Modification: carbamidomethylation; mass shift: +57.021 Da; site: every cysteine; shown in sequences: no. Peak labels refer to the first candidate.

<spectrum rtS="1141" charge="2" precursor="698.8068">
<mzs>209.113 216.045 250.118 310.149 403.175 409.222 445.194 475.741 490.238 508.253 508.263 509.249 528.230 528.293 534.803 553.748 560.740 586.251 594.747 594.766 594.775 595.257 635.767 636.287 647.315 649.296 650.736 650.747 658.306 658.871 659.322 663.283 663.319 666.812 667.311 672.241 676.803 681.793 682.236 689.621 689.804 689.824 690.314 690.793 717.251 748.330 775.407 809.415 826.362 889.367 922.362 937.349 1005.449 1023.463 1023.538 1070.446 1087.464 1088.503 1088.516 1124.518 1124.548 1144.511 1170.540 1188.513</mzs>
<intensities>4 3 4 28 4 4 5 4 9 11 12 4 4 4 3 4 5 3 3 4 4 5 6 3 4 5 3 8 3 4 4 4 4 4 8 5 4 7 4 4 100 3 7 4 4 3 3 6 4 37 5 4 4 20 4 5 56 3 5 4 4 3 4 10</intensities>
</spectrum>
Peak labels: y7 889.367 | y7²⁺ 445.194 | y9 1087.464 | y10 1188.513 | y10²⁺ 594.766 | y11²⁺ 663.283 | b3 310.149 | b5 508.253 | b8 775.407 | y9-CH4SO 1023.463 | y9-NH3 1070.446 | y10-CH4SO 1124.518 | y10-NH3²⁺ 586.251 | b5-H2O 490.238 | parent-CH4SO²⁺ 666.812 | parent-H2O²⁺ 689.804
Possible peptides:
#1 AHTPTPGIY(ph)M(ox)GR | possible, 50%

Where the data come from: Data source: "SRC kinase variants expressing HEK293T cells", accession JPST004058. In terms of species, the sample is from Homo sapiens. Sample details: strain: HEK293T; material: cell lysate; extract: TiO2 phosphopeptide enrichment. Protein digestion was performed with trypsin.